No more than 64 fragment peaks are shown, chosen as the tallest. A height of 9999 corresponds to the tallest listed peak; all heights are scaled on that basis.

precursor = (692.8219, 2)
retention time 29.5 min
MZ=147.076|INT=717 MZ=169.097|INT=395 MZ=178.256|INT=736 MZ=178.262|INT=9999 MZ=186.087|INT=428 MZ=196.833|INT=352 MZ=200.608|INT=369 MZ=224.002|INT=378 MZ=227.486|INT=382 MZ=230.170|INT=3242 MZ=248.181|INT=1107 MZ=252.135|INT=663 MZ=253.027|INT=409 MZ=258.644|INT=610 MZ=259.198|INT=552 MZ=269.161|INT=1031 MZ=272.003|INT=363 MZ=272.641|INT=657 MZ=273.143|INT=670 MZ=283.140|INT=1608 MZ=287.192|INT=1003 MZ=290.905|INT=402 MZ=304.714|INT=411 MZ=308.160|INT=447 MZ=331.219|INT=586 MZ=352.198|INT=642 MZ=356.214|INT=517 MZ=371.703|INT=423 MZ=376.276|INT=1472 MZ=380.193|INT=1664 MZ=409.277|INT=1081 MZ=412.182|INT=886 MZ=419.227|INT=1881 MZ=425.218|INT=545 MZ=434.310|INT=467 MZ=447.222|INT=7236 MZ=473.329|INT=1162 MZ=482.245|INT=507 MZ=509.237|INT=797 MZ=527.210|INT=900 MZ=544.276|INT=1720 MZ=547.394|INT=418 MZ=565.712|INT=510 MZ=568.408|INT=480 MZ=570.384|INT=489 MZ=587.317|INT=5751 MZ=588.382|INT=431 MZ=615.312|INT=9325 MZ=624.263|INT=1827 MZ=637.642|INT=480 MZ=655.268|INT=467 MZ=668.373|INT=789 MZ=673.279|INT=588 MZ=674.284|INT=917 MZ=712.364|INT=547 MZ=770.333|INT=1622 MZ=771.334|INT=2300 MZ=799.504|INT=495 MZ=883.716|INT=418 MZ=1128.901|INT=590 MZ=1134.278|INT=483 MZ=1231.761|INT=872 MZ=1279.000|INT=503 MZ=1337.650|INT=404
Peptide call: (+229.16)-GC(+57.02)PAPPGQEDGA
Posterior probability: 0.99
Elemental formula: C54[13C]4H90N15[15N]O21S
Theoretical neutral mass: 1383.6292 Da
Matched intensity: 54%
Bond coverage: 6 of 11
Observed mass: 1383.629 Da
Marked peaks:
y2 147.08
y7 673.28
y8 770.33
b1 287.19
b2 447.22
b3 544.28
b4 615.31
b5 712.36
y7-H2O 655.27
a1 259.20
a2 419.23
a4 587.32
PPG internal 252.14
PGQ internal 283.14
PPGQ internal 380.19
PGQE internal 412.18
PPGQE internal 509.24
PGQED internal 527.21
PPGQED internal 624.26
whole tag 230.17

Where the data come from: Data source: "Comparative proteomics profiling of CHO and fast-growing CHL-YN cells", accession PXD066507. Sample source (organism): Cricetulus griseus. Sample details: tmt channels: CHO-K1-IgG cells, CHL-YN-IgG cells, lung tissue (triplicates); fraction: 23. Digested with trypsin. The instrument was Orbitrap Fusion Lumos, and the fragmentation method was HCD.